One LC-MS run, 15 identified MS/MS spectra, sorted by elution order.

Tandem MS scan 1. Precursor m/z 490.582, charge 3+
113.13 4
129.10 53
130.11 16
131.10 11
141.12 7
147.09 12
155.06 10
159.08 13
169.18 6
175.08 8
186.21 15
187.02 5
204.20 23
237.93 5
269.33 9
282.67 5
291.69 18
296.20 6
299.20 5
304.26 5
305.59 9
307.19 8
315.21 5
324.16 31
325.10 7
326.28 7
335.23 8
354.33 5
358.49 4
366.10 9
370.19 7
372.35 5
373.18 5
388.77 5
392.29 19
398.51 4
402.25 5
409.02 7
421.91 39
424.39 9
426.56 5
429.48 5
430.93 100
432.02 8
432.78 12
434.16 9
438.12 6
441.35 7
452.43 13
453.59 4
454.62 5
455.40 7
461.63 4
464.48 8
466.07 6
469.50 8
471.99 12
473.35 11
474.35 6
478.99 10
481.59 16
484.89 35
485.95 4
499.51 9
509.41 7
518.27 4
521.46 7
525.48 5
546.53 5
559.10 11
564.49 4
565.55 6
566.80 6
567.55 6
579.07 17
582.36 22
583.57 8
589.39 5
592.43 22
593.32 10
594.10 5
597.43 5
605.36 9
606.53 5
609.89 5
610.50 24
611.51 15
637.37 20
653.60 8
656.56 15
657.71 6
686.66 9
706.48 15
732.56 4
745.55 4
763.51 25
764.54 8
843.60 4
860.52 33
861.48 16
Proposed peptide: GTKWHPGTNVGMGK, probability 0.99
Bond coverage: 11 of 13
Identified fragments: 129.10: y1-18, 141.12: b2-18, 147.09: y1, 186.21: y2-18, 204.20: y2, 269.33: b3-18, 335.23: y3, 392.29: y4, 421.91: y9-18^2, 424.39: b8-18^2, 430.93: y9^2, 471.99: y13^3, 473.35: b4, 484.89: parent-18^3, 499.51: y10^2, 582.36: a5, 592.43: y11^2 or b5-18, 605.36: y6, 610.50: b5, 656.56: y12^2, 706.48: y7, 763.51: y8, 860.52: y9, 861.48: y9 isotope

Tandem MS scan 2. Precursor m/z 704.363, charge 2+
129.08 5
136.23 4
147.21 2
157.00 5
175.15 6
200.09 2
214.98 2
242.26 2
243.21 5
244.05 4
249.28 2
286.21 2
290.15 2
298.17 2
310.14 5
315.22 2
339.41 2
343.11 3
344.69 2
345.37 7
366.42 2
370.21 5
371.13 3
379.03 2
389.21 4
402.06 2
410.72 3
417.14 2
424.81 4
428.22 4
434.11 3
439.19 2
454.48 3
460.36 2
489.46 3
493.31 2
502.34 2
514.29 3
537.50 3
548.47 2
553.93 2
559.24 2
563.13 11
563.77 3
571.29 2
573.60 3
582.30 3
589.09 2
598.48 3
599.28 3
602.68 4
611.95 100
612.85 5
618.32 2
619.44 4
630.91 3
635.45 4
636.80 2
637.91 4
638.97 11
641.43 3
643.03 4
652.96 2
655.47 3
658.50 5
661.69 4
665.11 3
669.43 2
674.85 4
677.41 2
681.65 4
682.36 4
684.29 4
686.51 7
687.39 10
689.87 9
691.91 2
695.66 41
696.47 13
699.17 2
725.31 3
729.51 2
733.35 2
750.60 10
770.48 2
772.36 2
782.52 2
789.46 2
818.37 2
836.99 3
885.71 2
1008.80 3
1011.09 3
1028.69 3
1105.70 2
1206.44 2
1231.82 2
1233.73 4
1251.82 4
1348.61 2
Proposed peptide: RSVLYMPGSNQR, probability 0.99
Bond coverage: 5 of 11
Identified fragments: 136.23: Imm-Y, 175.15: y1, 619.44: b5, 641.43: y6-17, 658.50: y6, 695.66: parent-18^2, 750.60: b6, 1105.70: b10, 1251.82: y11

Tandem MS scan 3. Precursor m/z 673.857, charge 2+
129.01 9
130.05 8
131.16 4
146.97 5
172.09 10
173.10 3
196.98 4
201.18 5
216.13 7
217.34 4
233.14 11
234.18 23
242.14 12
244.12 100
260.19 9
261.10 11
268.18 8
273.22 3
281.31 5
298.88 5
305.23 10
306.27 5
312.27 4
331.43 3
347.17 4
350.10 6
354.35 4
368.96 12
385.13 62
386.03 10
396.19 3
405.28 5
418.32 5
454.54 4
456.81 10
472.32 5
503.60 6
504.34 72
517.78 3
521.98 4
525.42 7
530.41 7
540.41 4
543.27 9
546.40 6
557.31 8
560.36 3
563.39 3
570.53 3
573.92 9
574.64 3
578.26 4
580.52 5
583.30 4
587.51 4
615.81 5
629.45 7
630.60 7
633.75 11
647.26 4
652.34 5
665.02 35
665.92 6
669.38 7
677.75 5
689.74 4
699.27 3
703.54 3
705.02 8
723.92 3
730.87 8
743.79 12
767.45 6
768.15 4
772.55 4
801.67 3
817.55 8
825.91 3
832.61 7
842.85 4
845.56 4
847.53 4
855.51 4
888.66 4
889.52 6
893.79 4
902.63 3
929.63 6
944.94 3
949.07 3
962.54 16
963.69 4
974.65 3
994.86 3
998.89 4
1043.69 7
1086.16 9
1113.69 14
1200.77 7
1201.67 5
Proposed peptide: ETIRNEWIASK, probability 0.98
Bond coverage: 4 of 10
Identified fragments: 234.18: y2, 305.23: y3, 418.32: y4, 472.32: a4, 557.31: b9^2, 665.02: parent-18^2, 847.53: y7, 929.63: b7, 1113.69: b9

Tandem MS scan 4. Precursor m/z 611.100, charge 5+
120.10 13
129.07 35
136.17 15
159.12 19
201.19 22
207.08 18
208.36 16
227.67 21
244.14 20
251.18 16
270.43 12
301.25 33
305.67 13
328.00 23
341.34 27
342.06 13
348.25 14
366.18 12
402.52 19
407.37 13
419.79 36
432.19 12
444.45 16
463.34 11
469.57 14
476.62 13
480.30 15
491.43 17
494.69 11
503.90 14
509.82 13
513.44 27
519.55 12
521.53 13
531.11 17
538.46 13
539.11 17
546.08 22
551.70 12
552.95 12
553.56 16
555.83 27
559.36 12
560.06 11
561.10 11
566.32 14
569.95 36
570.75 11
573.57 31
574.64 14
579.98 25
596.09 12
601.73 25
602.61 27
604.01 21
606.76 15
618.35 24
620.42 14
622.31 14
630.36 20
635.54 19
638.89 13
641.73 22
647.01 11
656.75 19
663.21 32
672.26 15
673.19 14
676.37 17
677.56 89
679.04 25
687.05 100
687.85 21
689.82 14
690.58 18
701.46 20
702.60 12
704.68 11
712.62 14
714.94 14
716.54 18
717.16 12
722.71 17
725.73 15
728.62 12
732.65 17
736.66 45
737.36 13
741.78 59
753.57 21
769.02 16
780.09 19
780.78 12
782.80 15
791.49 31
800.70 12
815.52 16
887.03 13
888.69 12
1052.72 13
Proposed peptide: IKNQM[+15.9949]VRDEAGNVVEGGWTLHQPDGER, probability 0.85
Bond coverage: 6 of 26
Identified fragments: 159.12: Imm-W, 419.79: y7^2, 573.57: y5, 574.64: y5 isotope, 687.05: b12^2, 701.46: y6, 736.66: b13^2, 741.78: y13^2

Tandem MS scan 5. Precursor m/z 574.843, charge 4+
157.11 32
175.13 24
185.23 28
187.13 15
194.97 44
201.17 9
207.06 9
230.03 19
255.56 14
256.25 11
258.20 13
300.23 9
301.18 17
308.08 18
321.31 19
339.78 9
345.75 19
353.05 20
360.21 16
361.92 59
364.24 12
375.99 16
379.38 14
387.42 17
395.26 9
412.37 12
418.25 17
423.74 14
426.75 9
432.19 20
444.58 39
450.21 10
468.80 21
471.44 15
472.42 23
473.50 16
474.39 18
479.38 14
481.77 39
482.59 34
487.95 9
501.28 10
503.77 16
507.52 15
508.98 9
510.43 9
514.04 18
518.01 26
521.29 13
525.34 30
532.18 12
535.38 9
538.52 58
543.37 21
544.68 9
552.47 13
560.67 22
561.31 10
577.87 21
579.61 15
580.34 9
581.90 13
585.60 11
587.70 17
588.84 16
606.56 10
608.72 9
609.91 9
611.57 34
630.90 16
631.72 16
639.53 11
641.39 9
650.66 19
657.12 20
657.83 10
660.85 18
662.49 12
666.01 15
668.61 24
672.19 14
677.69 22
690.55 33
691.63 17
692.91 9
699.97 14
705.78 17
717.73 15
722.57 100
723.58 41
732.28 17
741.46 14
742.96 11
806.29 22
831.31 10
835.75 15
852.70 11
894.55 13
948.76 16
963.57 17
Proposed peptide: GHIAKQDIVITTALIPGRPAPK, probability 0.99
Bond coverage: 8 of 21
Identified fragments: 194.97: b2, 308.08: b3, 361.92: y7^2, 412.37: y4, 481.77: b9^2, 538.52: b10^2, 611.57: y12^2, 639.53: b12^2, 717.73: y14^2 or b21^3, 722.57: y7, 723.58: y7 isotope, 948.76: y9

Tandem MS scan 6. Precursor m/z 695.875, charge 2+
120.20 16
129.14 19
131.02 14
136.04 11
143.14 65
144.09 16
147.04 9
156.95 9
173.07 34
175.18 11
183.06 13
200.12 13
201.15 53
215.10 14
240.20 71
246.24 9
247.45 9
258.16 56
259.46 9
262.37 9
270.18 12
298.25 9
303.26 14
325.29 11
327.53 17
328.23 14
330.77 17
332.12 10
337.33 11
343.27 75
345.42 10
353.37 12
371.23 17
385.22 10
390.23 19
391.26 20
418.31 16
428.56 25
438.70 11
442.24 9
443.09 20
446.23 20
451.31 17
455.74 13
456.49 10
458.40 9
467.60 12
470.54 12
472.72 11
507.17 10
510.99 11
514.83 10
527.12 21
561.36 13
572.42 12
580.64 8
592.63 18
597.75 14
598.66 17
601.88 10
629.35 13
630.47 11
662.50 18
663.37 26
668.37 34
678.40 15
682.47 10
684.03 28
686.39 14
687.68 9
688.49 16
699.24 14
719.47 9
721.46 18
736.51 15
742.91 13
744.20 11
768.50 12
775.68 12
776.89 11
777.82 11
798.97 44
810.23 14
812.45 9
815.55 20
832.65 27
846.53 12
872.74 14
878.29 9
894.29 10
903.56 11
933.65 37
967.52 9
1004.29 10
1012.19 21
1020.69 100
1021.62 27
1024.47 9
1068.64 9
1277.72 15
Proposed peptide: LSGISTGLTDLDAK, probability 0.99
Bond coverage: 10 of 13
Identified fragments: 173.07: a2, 201.15: b2, 240.20: b3-18, 258.16: b3, 353.37: b4-18, 371.23: b4, 446.23: y4, 458.40: b5, 467.60: y9^2, 561.36: y5, 662.50: y6, 775.68: y7, 832.65: y8, 933.65: y9, 1020.69: y10, 1021.62: y10 isotope, 1277.72: y13

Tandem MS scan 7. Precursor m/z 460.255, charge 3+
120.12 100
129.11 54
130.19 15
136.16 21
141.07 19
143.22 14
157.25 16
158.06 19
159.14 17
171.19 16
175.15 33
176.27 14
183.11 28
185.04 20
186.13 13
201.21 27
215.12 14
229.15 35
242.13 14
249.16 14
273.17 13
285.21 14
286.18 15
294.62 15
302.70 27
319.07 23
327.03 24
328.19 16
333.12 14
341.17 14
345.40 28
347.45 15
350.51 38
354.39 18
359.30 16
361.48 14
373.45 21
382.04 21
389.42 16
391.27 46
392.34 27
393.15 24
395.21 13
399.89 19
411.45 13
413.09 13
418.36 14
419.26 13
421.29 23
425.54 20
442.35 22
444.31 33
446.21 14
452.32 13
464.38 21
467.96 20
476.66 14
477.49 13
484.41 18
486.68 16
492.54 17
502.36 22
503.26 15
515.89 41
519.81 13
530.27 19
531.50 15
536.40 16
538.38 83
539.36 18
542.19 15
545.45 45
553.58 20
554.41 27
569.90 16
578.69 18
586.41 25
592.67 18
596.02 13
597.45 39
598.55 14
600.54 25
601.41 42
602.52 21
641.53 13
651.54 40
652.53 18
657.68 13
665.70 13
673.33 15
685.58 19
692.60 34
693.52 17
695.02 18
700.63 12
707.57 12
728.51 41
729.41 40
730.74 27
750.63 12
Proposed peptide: VIRDLMIFTDR, probability 0.99
Bond coverage: 7 of 10
Identified fragments: 120.12: Imm-F, 175.15: y1, 391.27: y3, 484.41: b4, 538.38: y4, 539.36: y4 isotope, 545.45: b9^2, 597.45: b5, 598.55: b5 isotope, 651.54: y5, 652.53: y5 isotope, 728.51: b6

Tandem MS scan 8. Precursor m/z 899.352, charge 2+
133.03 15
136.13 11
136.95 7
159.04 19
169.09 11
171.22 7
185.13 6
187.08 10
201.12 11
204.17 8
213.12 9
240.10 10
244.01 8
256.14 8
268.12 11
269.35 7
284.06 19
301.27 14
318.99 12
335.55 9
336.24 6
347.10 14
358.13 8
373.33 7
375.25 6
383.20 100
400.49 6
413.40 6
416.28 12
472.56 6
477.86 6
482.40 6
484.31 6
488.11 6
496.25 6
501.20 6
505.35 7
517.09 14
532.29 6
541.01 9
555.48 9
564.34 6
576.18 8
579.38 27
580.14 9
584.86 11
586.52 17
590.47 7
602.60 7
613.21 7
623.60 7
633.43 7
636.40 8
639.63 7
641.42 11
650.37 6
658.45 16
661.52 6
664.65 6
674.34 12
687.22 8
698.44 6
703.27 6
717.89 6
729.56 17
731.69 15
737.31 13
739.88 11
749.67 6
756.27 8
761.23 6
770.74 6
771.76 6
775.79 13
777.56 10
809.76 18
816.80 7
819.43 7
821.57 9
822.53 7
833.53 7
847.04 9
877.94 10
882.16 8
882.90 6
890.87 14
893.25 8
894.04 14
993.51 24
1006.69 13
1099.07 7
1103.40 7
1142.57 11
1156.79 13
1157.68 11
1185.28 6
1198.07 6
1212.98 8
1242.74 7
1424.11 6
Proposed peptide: C[+57.0215]REPDYGDWNWDAN, probability 0.99
Bond coverage: 7 of 13
Identified fragments: 133.03: y1 or a1, 136.13: Imm-Y, 159.04: Imm-W, 187.08: y2-17, 204.17: y2, 318.99: y3, 505.35: y4, 641.42: b5-17, 658.45: b5, 819.43: y13^2, 821.57: b6, 993.51: b8

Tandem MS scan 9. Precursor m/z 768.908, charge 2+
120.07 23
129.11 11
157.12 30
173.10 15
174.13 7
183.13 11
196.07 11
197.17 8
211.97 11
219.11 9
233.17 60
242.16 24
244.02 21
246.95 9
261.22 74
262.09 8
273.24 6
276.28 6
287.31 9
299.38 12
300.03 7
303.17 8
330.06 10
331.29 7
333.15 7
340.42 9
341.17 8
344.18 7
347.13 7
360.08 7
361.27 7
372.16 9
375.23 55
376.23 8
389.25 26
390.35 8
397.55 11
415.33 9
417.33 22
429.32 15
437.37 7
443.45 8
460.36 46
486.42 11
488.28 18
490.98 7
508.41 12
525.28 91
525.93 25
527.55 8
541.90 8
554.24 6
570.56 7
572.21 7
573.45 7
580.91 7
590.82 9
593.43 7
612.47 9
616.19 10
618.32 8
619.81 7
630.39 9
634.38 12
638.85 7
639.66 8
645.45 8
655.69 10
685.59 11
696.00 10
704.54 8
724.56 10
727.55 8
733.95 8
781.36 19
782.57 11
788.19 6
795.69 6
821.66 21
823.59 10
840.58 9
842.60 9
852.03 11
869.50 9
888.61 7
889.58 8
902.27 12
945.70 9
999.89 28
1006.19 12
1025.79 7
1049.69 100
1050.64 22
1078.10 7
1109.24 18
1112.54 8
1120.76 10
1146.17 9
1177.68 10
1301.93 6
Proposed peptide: IFVGAPEVSEAVYR, probability 0.99
Bond coverage: 8 of 13
Identified fragments: 120.07: Imm-F, 157.12: y1-18, 233.17: a2, 261.22: b2, 389.25: a4, 417.33: b4, 437.37: y3, 460.36: a5, 488.28: b5, 508.41: y4, 525.28: y9^2, 638.85: y12^2, 724.56: y6, 795.69: b8-18, 823.59: y7, 1049.69: y9, 1050.64: y9 isotope, 1120.76: y10, 1177.68: y11

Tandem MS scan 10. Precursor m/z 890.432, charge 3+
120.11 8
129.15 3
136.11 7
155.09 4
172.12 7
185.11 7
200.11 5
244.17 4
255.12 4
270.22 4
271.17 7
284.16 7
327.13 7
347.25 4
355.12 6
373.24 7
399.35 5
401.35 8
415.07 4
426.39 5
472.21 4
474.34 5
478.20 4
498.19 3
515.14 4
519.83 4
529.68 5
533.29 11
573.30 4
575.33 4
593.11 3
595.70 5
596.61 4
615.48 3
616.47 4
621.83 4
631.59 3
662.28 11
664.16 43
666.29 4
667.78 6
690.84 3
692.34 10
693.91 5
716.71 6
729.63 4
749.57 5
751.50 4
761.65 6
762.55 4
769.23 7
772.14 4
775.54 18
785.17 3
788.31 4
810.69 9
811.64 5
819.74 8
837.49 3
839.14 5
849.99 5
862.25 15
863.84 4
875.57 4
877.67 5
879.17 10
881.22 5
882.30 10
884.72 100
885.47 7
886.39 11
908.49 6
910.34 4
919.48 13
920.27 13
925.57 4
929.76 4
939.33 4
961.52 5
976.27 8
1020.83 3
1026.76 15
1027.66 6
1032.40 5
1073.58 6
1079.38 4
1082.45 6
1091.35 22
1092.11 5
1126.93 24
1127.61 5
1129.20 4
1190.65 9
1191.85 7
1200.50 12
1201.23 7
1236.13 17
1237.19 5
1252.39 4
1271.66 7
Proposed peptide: QAAFAETLDGQRDAYASVIEEGTAR, probability 0.99
Bond coverage: 13 of 24
Identified fragments: 120.11: Imm-F, 136.11: Imm-Y, 172.12: a2, 200.11: b2, 271.17: b3, 347.25: y3, 533.29: y5, 662.28: y6, 775.54: y7, 810.69: b15-18^2, 819.74: b15^2, 862.25: y16^2, 884.72: parent-18^3, 919.48: y17^2 or a9, 961.52: y9, 976.27: y18^2, 1026.76: y19^2, 1091.35: y20^2, 1126.93: y21^2, 1200.50: y22^2

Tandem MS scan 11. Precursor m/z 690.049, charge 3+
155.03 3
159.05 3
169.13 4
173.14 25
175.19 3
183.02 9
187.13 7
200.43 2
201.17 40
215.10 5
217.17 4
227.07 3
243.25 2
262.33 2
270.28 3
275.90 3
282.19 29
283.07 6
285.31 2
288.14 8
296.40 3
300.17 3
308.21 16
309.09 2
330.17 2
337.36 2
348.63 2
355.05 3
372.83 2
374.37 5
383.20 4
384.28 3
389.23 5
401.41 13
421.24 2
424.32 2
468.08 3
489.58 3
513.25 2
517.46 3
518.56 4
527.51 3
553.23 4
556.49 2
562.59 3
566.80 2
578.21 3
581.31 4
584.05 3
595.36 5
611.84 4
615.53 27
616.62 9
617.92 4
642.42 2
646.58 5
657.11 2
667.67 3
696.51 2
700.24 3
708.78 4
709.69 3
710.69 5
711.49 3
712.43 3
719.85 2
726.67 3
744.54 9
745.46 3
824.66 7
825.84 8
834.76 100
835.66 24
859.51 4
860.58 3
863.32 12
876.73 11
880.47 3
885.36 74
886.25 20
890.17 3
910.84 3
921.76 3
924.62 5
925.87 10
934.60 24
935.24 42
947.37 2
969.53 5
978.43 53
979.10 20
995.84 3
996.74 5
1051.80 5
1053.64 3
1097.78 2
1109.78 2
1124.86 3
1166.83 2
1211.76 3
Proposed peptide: ISVTPLRLDLTDEPELTR, probability 0.99
Bond coverage: 9 of 17
Identified fragments: 173.14: a2, 175.19: y1, 201.17: b2, 282.19: b3-18, 308.21: y5^2, 401.41: b4, 615.53: y5, 616.62: y5 isotope, 744.54: y6, 745.46: y6 isotope, 834.76: y14^2, 859.51: y7, 885.36: y15^2, 925.87: y16-18^2, 934.60: y16^2, 978.43: y17^2, 995.84: b9

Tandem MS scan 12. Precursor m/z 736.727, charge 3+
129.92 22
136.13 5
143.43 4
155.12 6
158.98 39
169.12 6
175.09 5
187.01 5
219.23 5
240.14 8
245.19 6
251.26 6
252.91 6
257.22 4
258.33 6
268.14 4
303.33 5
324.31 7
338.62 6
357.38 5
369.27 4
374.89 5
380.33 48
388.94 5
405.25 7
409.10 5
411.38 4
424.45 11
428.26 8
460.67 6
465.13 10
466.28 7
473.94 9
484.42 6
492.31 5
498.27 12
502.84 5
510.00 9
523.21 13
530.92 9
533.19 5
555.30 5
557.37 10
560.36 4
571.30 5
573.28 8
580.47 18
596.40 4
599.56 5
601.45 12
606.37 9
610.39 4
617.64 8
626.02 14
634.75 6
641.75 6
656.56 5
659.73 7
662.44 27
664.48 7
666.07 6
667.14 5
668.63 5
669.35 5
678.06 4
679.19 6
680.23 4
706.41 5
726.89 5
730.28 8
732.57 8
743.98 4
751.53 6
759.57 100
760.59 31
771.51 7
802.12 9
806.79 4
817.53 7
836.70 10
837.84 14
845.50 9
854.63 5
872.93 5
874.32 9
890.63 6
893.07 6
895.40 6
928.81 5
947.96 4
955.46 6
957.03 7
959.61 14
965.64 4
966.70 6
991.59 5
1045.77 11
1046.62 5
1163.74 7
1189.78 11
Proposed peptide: LSHLEPVSTVWSLPGISTER, probability 0.99
Bond coverage: 7 of 19
Identified fragments: 158.98: Imm-W, 175.09: y1, 380.33: y7^2, 405.25: y3, 492.31: y4, 580.47: b5, 662.44: y6, 759.57: y7, 760.59: y7 isotope, 845.50: b8-18, 959.61: y9, 1045.77: b10-18, 1046.62: b10-18 isotope

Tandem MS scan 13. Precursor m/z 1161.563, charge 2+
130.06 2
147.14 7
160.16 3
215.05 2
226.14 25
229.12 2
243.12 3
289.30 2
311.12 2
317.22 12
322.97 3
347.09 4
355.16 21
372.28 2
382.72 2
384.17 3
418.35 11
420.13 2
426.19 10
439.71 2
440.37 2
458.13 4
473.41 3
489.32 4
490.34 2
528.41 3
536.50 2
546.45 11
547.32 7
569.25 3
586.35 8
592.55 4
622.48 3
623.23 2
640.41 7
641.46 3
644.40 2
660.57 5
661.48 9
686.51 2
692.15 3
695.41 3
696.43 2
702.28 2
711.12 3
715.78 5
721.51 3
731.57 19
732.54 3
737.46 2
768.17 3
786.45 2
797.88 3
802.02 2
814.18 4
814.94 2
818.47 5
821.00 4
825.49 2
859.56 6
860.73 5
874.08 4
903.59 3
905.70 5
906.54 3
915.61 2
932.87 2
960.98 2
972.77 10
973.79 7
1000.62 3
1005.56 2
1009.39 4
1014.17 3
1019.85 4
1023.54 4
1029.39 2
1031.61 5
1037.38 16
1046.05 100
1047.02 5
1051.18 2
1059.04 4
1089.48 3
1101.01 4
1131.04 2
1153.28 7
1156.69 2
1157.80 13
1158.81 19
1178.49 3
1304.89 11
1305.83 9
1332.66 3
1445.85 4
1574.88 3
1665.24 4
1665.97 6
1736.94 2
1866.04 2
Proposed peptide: MTPQEAC[+57.0215]SLFGQLQANGATGIK, probability 0.99
Bond coverage: 12 of 21
Identified fragments: 147.14: y1, 317.22: y3, 418.35: y4, 440.37: b4-18, 489.32: y5, 528.41: y6-18, 546.45: y6, 569.25: b5-18, 640.41: b6-18, 660.57: y7, 731.57: y8, 732.54: y8 isotope, 818.47: b7, 859.56: y9, 972.77: y10, 973.79: y10 isotope, 1000.62: b9-18, 1157.80: y12, 1304.89: y13, 1305.83: y13 isotope, 1332.66: b12-18, 1445.85: b13-18, 1574.88: b14-17

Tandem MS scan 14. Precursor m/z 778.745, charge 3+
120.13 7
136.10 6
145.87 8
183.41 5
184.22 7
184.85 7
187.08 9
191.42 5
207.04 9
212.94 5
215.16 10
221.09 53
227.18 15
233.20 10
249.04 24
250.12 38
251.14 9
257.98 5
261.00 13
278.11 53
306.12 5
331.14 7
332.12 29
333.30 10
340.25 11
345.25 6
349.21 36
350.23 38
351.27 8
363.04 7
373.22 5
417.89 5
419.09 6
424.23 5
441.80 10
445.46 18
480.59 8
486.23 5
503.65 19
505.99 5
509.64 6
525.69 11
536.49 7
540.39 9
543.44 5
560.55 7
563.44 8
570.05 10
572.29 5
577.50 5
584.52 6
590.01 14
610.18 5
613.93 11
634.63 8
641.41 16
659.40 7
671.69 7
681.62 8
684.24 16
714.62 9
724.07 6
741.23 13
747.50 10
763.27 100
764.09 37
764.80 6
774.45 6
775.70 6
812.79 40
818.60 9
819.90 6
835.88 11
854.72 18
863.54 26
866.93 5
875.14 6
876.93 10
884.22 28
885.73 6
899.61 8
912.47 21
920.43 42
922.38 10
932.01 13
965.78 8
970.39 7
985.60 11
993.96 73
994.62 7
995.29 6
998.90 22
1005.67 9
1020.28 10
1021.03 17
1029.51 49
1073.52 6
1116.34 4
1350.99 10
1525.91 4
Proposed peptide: NYAFNTVPEHVVGLMFALRR, probability 0.99
Bond coverage: 7 of 19
Identified fragments: 120.13: Imm-F, 136.10: Imm-Y, 250.12: a2, 261.00: b2-17, 278.11: b2, 332.12: b3-17 or y5^2, 349.21: b3, 610.18: b5, 613.93: y16^3, 714.62: y12^2, 763.27: y13^2, 812.79: y14^2, 920.43: y16^2, 993.96: y17^2, 1020.28: y18-18^2, 1029.51: y18^2

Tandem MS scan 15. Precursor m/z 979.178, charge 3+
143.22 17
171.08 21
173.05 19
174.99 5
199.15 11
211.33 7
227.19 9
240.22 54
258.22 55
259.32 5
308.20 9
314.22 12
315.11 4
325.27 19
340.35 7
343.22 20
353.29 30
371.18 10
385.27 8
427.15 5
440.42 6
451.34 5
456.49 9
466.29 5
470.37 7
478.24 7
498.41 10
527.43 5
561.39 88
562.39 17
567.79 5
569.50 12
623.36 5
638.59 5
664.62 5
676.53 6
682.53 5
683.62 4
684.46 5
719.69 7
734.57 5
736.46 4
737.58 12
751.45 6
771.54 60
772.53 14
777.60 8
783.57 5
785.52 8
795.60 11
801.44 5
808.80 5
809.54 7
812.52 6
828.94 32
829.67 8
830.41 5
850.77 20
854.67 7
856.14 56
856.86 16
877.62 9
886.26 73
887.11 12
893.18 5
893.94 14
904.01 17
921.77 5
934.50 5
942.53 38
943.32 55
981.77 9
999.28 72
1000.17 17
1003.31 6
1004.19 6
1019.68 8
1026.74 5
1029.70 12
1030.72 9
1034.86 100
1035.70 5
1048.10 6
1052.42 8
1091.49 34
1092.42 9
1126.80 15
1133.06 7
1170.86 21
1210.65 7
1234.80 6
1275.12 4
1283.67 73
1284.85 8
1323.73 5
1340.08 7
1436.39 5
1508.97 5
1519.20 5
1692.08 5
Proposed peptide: GISLPESALALLNDPANETPKAGDPAFAR, probability 0.99
Bond coverage: 16 of 28
Identified fragments: 143.22: a2, 171.08: b2, 174.99: y1, 240.22: b3-18, 258.22: b3, 353.29: b4-18, 371.18: b4, 561.39: y5, 562.39: y5 isotope, 676.53: y6, 684.46: b7, 737.58: b15-18^2 or b8-18, 771.54: y15^2, 828.94: y16^2, 856.14: y25^3, 886.26: y17^2, 942.53: y18^2, 999.28: y19^2, 1029.70: y10, 1030.72: y10 isotope, 1034.86: y20^2, 1052.42: b11, 1091.49: y21^2, 1126.80: y22^2, 1234.80: y24^2, 1340.08: y26^2

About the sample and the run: This one is from Methylorubrum extorquens PA1. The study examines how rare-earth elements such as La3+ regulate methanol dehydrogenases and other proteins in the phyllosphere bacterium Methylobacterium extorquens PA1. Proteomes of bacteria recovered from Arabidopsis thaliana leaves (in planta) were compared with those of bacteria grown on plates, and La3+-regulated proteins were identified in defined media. Peptides were generated by digestion with trypsin. Peptides were fragmented with HCD and the spectra were recorded on Orbitrap Fusion. Fragment masses are of low resolution, good to about 0.5 m/z.